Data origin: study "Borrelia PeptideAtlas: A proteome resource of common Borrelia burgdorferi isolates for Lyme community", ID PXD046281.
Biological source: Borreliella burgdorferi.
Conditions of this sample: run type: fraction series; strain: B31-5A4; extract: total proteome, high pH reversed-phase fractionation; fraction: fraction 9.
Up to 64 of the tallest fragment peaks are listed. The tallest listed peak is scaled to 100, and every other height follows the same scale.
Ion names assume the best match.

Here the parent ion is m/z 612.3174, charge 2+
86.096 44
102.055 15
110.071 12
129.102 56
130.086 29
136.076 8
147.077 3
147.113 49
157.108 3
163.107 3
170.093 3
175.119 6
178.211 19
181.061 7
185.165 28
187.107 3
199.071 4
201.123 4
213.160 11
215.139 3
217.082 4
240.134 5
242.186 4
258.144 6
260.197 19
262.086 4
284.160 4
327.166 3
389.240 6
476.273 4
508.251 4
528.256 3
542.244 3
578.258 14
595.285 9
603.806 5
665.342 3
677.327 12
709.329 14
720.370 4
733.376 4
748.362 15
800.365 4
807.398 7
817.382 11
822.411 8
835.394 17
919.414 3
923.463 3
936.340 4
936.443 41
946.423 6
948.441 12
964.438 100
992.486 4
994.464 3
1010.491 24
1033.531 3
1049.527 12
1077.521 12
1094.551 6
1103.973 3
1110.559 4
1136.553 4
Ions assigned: none
First choice: none found